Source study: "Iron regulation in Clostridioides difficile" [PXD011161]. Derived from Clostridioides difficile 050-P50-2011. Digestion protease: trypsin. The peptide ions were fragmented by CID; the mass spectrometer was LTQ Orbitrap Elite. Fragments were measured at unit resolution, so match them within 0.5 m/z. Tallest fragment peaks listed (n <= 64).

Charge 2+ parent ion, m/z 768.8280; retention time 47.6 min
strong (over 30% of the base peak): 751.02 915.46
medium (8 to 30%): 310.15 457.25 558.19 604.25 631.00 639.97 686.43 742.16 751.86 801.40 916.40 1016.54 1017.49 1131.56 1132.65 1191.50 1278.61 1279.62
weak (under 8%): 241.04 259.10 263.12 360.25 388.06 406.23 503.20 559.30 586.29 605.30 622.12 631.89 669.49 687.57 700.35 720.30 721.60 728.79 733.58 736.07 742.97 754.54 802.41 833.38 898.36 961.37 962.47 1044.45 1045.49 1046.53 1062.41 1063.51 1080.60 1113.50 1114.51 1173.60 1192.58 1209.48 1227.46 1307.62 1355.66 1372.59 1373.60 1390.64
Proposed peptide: EEFDTNDQTFYK
Chance of being right: 99%
PTMs: none | Formula: C68H93N15O26 | Calculated mass: 1535.6416 Da | Mass error: -0.1 ppm | Explained intensity: 63% | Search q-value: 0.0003 | Measured neutral mass: 1535.641 Da | Residues the ladder does not order: Y11-K12
Peak labels: 241.04 is b2-H2O | 259.10 is b2 | 310.15 is y2 | 406.23 is b3 | 457.25 is y3 | 503.20 is b4-H2O | 558.19 is y4 | 559.30 is y4 13C | 604.25 is b5-H2O | 605.30 is b5-H2O 13C | 622.12 is b5 | 631.00 is y10-H2O 2+ | 639.97 is y10 2+ | 686.43 is y5 | 687.57 is y5 13C | 801.40 is y6 | 802.41 is y6 13C | 833.38 is b7-H2O | 898.36 is y7-NH3 | 915.46 is y7 | 916.40 is y7 13C | 961.37 is b8-H2O | 962.47 is b8-NH3 | 1016.54 is y8 | 1017.49 is y8 13C | 1062.41 is b9-H2O | 1113.50 is y9-H2O | 1114.51 is y9-NH3 | 1131.56 is y9 | 1132.65 is y9 13C | 1209.48 is b10-H2O | 1227.46 is b10 | 1278.61 is y10 | 1279.62 is y10 13C | 1372.59 is b11-H2O